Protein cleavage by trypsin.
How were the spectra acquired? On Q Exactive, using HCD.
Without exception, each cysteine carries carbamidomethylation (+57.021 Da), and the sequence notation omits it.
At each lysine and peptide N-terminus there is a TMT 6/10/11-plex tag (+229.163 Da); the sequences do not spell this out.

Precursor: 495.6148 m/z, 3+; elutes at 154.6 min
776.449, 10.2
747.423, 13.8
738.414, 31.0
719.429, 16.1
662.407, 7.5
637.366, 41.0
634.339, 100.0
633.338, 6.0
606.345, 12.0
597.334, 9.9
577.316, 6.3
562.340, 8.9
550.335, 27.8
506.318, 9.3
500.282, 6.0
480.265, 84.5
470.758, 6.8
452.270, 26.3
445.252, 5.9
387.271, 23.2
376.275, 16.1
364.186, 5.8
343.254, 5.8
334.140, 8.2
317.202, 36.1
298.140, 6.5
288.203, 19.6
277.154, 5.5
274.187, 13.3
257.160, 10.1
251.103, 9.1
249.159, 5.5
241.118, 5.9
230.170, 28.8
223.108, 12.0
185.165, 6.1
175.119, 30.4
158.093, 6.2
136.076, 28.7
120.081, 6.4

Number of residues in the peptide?
11 amino acid residues.

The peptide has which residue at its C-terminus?
R, that is, arginine.

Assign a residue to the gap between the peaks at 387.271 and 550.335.
With a residue mass of 163.063, tyrosine (Y) matches the gap of 163.064.

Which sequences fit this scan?
SYPGLTSYLVR
Confidence: 99%

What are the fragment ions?
b4 at 634.339, b2 at 480.265, y5 at 637.366, b1 at 317.202, y6 at 738.414, y1 at 175.119, tag ion at 230.170, imm. Y at 136.076, y4 at 550.335, a2 at 452.270, y3 at 387.271, a5 at 719.429, b5 at 747.423, y2 at 274.187, int(SY-28) at 223.108, a4 at 606.345, y2-17 at 257.160, int(SY) at 251.103, b3 at 577.316, y1-17 at 158.093, int(SYL) at 364.186, int(YL-28) at 249.159, int(YL) at 277.154

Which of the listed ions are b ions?
b1, b2, b3, b4 and b5.

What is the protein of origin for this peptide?
Neutrophil gelatinase-associated lipocalin (LCN2, P80188), residues 119 to 129.

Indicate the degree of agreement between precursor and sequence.
The deviation from the calculated m/z of 495.6152 is -0.8 ppm.

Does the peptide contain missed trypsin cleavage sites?
No missed sites.